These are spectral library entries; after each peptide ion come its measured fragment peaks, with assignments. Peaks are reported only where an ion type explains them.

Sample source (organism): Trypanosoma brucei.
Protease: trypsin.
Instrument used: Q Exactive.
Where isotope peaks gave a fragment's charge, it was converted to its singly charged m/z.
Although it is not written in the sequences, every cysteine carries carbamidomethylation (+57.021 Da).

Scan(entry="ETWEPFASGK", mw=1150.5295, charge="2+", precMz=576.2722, peaks=[(921.441, 89, "y8"), (735.368, 138, "y7"), (717.357, 168, "y7-H2O"), (606.325, 1000, "y6"), (509.269, 37, "y5"), (403.198, 55, "internal PFAS"), (399.166, 75, "b3-H2O"), (362.203, 128, "y4"), (316.165, 75, "internal PFA"), (316.129, 93, "internal WE"), (291.167, 190, "y3"), (288.134, 80, "internal TW"), (260.140, 20, "internal TW-CO"), (245.129, 65, "internal PF"), (231.097, 53, "b2"), (217.134, 55, "internal PF-CO"), (213.087, 79, "b2-H2O"), (204.134, 55, "y2"), (203.103, 72, "a2"), (187.108, 76, "y2-NH3"), (186.124, 47, "y2-H2O"), (159.092, 665, "imm(W)"), (147.113, 107, "y1"), (130.086, 69, "y1-NH3"), (129.103, 245, "y1-H2O"), (120.081, 197, "imm(F)"), (102.056, 99, "a1")])
Certainty: very high, 99%